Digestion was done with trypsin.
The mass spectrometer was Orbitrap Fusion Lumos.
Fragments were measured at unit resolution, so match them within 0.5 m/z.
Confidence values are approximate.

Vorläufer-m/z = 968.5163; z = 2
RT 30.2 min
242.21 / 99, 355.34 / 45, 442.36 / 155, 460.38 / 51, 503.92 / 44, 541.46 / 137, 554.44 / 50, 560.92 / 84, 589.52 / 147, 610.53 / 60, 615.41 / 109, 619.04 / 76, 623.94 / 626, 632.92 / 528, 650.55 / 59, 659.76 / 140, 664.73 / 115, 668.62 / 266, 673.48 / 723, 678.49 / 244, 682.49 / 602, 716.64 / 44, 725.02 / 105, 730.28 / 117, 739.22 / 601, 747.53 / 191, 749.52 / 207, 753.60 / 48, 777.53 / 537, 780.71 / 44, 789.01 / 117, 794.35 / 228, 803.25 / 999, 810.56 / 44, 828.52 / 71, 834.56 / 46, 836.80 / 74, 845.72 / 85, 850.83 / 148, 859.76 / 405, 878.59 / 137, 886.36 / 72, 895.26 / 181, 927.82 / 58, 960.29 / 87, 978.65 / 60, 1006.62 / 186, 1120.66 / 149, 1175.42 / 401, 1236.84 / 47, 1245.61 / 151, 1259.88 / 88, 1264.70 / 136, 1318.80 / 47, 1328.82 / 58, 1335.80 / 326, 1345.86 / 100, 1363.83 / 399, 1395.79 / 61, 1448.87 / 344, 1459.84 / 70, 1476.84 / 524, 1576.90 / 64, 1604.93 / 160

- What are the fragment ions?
  - 460.38: y4+
- 1395.79: y13+
- 442.36: b4+
- 541.46: b5+
- 678.49: b6+
- 777.53: b7+
- 878.59: b8+
- 1006.62: b9+
- 503.92: b9++
- 1120.66: b10+
- 560.92: b10++
- 589.52: b11++
- 1264.70: b12+
- 632.92: b12++
- 1363.83: b13+
- 682.49: b13++
- 1476.84: b14+
- 1604.93: b15+
- 803.25: b15++
- 859.76: b16++
- 895.26: b17++
- 1345.86: b13-H2O+
- 1459.84: b14-NH3+
- 650.55: a6+
- 749.52: a7+
- 978.65: a9+
- 1236.84: a12+
- 1576.90: a15+
- 739.22: b14++ or y14-H2O++

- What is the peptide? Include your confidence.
  LGRDVHVTQNGSVIQLAE
Probability: 0.99

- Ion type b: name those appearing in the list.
  b4, b5, b6, b7, b8, b9, b10, b11, b12, b13, b14, b15, b16 and b17.

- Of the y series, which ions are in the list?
  y4 and y13.